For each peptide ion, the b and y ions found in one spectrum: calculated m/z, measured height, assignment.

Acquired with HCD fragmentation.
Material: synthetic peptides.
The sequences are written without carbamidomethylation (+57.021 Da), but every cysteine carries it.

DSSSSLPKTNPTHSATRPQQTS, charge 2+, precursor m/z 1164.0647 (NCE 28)
* 464.162(3) (b5)
* 560.267(13) (y5)
* 577.246(4) (b6)
* 716.369(3) (y6)
* 763.371(2) (y14++)
* 817.416(3) (y7)
* 875.945(100) (y16++)
* 884.435(5) (b17++)
* 888.453(4) (y8)
* 903.442(9) (b9)
* 932.487(10) (y17++)
* 975.485(15) (y9)
* 976.003(4) (y18++)
* 996.990(5) (b19++)
* 1017.485(15) (b10)
* 1019.519(5) (y19++)
* 1061.020(5) (b20++)
* 1063.035(4) (y20++)
* 1106.551(41) (y21++)
* 1111.543(8) (b21++)
* 1112.544(11) (y10)
* 1310.645(15) (y12)
* 1352.644(3) (b13)
* 1424.688(3) (y13)
* 1525.735(4) (y14)

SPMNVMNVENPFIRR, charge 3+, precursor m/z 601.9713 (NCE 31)
* 175.119(11) (y1)
* 185.092(21) (b2)
* 401.738(14) (y6++)
* 430.175(11) (b4)
* 466.259(4) (y7++)
* 515.793(7) (y8++)
* 572.815(21) (y9++)
* 638.335(79) (y10++)
* 687.869(46) (y11++)
* 744.891(100) (y12++)
* 810.411(82) (y13++)
* 858.937(4) (y14++)

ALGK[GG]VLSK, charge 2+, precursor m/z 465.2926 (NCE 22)
* 147.113(5) (y1)
* 185.128(27) (b2)
* 234.145(13) (y2)
* 242.150(2) (b3)
* 347.229(6) (y3)
* 373.232(13) (y6++)
* 429.774(19) (y7++)
* 446.297(6) (y4)
* 484.288(4) (b4)
* 583.356(4) (b5)
* 688.435(6) (y5)
* 696.440(12) (b6)
* 745.457(100) (y6)
* 783.472(6) (b7)
* 858.541(2) (y7)

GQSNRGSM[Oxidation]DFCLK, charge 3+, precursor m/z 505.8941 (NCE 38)
* 147.113(100) (y1)
* 186.087(72) (b2)
* 260.197(66) (y2)
* 273.119(4) (b3)
* 420.228(57) (y3)
* 458.699(4) (y7++)
* 543.263(5) (b5)
* 565.260(6) (y9++)
* 567.296(62) (y4)
* 600.285(1) (b6)
* 622.282(10) (y10++)
* 665.798(44) (y11++)
* 682.323(37) (y5)
* 685.285(3) (b12++)
* 687.317(3) (b7)
* 829.358(8) (y6)
* 834.352(3) (b8)
* 916.390(16) (y7)
* 973.412(4) (y8)